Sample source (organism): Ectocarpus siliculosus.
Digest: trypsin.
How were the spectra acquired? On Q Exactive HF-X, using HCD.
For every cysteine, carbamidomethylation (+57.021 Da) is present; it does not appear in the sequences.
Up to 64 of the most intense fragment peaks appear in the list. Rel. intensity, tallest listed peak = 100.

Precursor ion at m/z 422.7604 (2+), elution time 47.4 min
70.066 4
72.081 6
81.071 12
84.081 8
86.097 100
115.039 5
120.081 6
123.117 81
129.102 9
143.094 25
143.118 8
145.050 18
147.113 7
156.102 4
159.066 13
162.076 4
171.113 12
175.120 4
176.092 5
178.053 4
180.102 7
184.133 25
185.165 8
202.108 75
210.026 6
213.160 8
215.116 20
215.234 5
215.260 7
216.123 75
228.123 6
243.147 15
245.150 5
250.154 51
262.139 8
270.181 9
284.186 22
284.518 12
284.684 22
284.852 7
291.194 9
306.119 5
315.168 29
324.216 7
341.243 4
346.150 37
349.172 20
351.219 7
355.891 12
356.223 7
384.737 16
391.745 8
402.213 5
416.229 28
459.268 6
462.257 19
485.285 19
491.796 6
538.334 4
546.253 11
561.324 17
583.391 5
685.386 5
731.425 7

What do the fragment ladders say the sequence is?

With a charge of 2+, the precursor at m/z 422.7604 amounts to 843.506 Da as a neutral molecule.

Here is the y series, read from the C-terminus and starting from water plus a proton (19.018):
y1 147.113: +128.095 = K
y2 262.139: +115.026 = D
y3 349.172: +87.033 = S
y4 462.257: +113.085 = L/I
y5 561.324: +99.067 = V
y7 731.425: +170.101 = perhaps A + V, or G + L/I (order unknown)
From the final y ion to the whole peptide (MH+): 113.09 = L/I

Result: L<gap 170.101>VLSDK, incomplete where a mass is shown. Mass does not tell L from I, so L stands for either.

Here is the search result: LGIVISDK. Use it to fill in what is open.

170.101 Da is GI, whose residues add up to 170.106.
The whole peptide comes to 843.507 Da, against 843.506 measured.

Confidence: very high
Labelled peaks:
86.097  imm. L/I
349.172  y3
462.257  y4
561.324  y5
171.113  b2
270.181  int GIV
129.102  y1-H2O
143.118  a2
84.081  imm. K-NH3
262.139  y2
731.425  y7
147.113  y1
72.081  imm. V